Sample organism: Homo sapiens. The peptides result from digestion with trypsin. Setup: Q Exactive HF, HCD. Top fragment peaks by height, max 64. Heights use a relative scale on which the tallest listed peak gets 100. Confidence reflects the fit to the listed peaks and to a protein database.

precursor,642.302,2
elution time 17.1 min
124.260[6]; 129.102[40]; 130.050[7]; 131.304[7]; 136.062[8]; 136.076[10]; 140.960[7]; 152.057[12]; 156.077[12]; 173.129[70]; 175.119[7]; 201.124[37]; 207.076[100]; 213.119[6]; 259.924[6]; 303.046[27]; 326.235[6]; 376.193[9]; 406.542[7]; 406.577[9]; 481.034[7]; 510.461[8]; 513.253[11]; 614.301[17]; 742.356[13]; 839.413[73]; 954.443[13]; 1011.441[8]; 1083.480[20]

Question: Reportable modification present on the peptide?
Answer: No, none.

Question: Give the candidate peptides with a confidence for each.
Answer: SLEDPQTHSNR
Assignment confidence: 0.99
Other contenders: n/a

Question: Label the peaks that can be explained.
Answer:
a2	173.129
y1	175.119
b2	201.124
y3	376.193
y4	513.253
y5	614.301
y6	742.356
y7	839.413
y8	954.443
y9	1083.480

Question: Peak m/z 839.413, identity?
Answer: At m/z 839.413: y7, corresponding to the last 7 residues (PQTHSNR), charge 1+.

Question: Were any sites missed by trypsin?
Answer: None present.

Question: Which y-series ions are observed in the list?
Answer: y1, y3, y4, y5, y6, y7, y8 and y9.

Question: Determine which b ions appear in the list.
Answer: b2.